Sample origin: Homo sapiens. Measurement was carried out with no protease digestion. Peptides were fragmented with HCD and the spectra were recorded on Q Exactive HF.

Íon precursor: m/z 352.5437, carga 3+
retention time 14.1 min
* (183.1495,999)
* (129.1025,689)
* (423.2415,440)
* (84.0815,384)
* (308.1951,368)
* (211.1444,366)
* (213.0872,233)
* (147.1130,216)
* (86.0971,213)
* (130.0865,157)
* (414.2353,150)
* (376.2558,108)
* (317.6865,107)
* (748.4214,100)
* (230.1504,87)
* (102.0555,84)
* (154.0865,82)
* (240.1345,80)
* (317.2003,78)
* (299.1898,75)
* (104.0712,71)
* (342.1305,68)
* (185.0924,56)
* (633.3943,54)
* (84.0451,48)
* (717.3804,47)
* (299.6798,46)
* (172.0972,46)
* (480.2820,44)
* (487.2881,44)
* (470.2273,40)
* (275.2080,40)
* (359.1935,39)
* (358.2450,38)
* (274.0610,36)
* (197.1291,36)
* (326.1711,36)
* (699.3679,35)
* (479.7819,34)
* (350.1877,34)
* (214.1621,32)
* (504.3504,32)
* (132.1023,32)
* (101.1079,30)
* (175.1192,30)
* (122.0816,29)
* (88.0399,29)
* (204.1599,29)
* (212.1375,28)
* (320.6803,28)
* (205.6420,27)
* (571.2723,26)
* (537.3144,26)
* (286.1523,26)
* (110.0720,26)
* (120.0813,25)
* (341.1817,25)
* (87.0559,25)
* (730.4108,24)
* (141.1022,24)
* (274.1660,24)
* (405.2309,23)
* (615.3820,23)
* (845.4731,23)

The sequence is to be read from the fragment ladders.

Taking the precursor at m/z 352.5437 with its charge of 3+, we get a neutral mass of 1054.609 Da.

The y series is read from the C-terminus and starts from water plus a proton (19.018):
y1 147.1130: +128.0952 = K
y2 275.2080: +128.0950 = K
y3 376.2558: +101.0478 = T
y4 504.3504: +128.0946 = K
y5 633.3943: +129.0439 = E
y6 748.4214: +115.0271 = D
y7 845.4731: +97.0517 = P
Step from the last y ion to MH+: 210.14 = perhaps L/I + P (order unknown)

b-ion ladder, read starting at the N-terminus, from a single proton (1.007):
b2 211.1444: +210.1371 = perhaps L/I + P (order unknown)
b3 308.1951: +97.0507 = P

Together the steps give <210.1371>PDEKTKK, with each open stretch written as its mass.

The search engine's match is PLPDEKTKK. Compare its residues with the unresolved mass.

Gap 210.1371 -> PL (210.137)
Peptide mass: 1054.602 Da (calculated).

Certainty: almost certain
Labelled peaks: y1 (147.1130); y2 (275.2080); y3 (376.2558); y4 (504.3504); y5 (633.3943); y5^2 (317.2003); y6 (748.4214); y7 (845.4731); y7^2 (423.2415); y8^2 (479.7819); b2 (211.1444); b3 (308.1951); y1-18 (129.1025); y1-17 (130.0865); y3-18 (358.2450); y5-18 (615.3820); y6-18 (730.4108); y7-18^2 (414.2353); a2 (183.1495); internal PD-28 (185.0924); internal KT-18 (212.1375); internal PD (213.0872); internal KT (230.1504); internal LPD (326.1711); internal EKT-18 (341.1817); internal PDE (342.1305); internal EKT (359.1935); internal PDEK (470.2273); internal EKTK (487.2881); internal PDEKT (571.2723); internal PDEKTK (699.3679); imm E-18 (84.0451); imm K-17 (84.0815); imm L/I (86.0971); imm D (88.0399); imm K (101.1079); imm E (102.0555)